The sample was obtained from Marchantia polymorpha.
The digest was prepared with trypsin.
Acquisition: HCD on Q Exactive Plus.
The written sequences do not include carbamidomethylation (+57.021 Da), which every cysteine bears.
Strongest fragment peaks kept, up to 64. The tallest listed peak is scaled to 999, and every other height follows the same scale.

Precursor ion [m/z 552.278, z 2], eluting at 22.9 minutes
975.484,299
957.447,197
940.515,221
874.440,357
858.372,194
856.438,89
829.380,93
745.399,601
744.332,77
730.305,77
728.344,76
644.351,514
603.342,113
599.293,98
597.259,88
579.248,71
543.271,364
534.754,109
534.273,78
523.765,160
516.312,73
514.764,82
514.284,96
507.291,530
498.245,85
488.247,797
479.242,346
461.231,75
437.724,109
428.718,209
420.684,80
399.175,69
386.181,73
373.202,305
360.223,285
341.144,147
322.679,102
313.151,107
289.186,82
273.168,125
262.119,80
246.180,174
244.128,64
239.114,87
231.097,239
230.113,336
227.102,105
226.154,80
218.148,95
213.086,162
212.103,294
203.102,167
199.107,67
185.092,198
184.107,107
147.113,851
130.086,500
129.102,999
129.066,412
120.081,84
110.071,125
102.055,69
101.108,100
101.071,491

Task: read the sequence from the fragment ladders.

For the precursor at m/z 552.278 in charge state 2+, the neutral mass is 1102.541 Da.

y ladder, starting at 19.018 for water plus a proton, read from the C-terminus:
y1 147.113: +128.095 = K
y2 246.180: +99.067 = V
y3 360.223: +114.043 = N
y4 507.291: +147.068 = F
y5 644.351: +137.060 = H
y6 745.399: +101.048 = T
y7 874.440: +129.041 = E
y8 975.484: +101.044 = T
Beyond the last y ion, up to the whole peptide (MH+): 128.06 = a gap, perhaps Q, or A + G

In the b series, reading runs from the N-terminus and begins at a proton (1.007):
b? 129.066: +128.059 = a gap, perhaps Q, or A + G
b? 230.113: +101.047 = T
b? 597.259: +367.146 = a gap of unknown composition
b? 744.332: +147.073 = F
b? 858.372: +114.040 = N
b? 957.447: +99.075 = V
Delta (MH+ - H2O - last b): 128.09 = K

Combined: <gap 128.059>TETHFNVK. These steps give only the mass of each gap.

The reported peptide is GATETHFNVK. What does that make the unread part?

Gap 128.059 -> GA (128.059)
Calculated mass 1102.541 Da; observed 1102.541 Da.

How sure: 0.99
Fragment assignments: 101.07 a2; 101.11 imm K; 102.06 imm E; 110.07 imm H; 120.08 imm F; 129.07 b2; 129.10 y1-H2O; 130.09 y1-NH3; 147.11 y1; 203.10 TE-CO internal; 212.10 b3-H2O; 213.09 TE-H2O internal; 230.11 b3; 231.10 TE internal; 239.11 TH internal; 246.18 y2; 262.12 FN internal; 322.68 y5++; 341.14 b4-H2O; 360.22 y3; 373.20 y6++; 386.18 THF internal; 399.18 HFN internal; 420.68 b8-H2O++; 428.72 y7-H2O++; 437.72 y7++; 479.24 y8-H2O++; 488.25 y8++; 498.25 HFNV internal; 507.29 y4; 514.76 y9-H2O++; 523.77 y9++; 543.27 parent-H2O++; 579.25 b6-H2O; 597.26 b6; 644.35 y5; 744.33 b7; 745.40 y6; 858.37 b8; 874.44 y7; 957.45 b9; 975.48 y8